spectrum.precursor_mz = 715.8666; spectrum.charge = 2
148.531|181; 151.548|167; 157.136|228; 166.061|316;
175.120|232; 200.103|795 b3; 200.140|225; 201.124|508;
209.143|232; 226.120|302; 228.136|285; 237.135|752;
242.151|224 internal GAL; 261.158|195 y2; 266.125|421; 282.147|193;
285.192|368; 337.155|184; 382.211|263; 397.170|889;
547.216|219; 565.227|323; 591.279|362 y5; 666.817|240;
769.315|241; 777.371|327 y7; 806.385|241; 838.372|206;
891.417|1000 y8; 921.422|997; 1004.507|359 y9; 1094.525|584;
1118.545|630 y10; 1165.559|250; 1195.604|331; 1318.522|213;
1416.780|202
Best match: AGALNINSVDNTNK (very high, 99%)
Modified residues: none
Chemical formula: C58H99N19O23
Mass error: +1.8 ppm
Bonds covered: 7 of 13
Order taken from the database: A1-A3, S8-V9, D10-T12, N13-K14

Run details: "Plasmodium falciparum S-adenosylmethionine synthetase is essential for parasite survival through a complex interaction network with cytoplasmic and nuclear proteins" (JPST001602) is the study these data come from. Conditions of this sample: organism: Plasmodium falciparum; strain: NF54; extract: streptavidin pull-down of biotinylated proteins; method: nanoLC-MS/MS Orbitrap Exploris 480 DDA positive mode. Peptides were produced with trypsin as the protease. Fragmentation: HCD.